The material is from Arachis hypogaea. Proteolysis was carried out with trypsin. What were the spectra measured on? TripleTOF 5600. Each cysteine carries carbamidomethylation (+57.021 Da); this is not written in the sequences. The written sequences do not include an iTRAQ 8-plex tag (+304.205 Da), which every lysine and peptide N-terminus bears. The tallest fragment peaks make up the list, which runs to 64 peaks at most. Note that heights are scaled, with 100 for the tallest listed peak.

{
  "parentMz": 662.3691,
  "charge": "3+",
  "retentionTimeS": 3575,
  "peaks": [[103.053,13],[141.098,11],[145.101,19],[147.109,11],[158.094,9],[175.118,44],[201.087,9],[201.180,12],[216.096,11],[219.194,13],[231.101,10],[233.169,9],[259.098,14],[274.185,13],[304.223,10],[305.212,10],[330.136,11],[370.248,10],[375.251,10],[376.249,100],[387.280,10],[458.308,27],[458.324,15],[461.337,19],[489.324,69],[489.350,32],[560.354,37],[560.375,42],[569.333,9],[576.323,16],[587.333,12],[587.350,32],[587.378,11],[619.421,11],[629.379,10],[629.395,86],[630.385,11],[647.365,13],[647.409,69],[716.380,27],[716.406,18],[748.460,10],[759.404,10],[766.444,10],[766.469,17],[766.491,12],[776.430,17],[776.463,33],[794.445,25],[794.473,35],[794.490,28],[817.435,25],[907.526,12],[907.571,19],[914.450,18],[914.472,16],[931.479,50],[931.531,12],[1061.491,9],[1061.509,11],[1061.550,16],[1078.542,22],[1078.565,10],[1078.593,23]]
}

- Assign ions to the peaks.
  158.094 (y1-NH3), 175.118 (y1), 201.087 (EA internal), 216.096 (NT internal), 274.185 (y2), 305.212 (intact tag), 370.248 (y3-NH3), 376.249 (b1), 458.308 (y4), 461.337 (a2), 489.324 (b2), 560.375 (b3), 569.333 (y5-H2O), 587.350 (y5), 629.395 (b4-H2O), 647.409 (b4), 716.406 (y6), 776.463 (b5-H2O), 794.473 (b5), 817.435 (y7), 907.571 (b6), 914.450 (y8-NH3), 931.479 (y8), 1061.509 (y9-NH3), 1078.542 (y9)

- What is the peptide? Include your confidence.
  ALASFLFNTEEALVR
Probability correct: 0.99

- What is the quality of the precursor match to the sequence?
  Expected m/z 662.3718; deviation -4.1 ppm.

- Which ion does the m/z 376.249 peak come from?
  Assignment for m/z 376.249: b1, i.e. the first residue (A), charge 1+.

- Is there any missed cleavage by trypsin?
  Missed sites: 0.

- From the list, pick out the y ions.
  y1, y2, y4, y5, y6, y7, y8 and y9.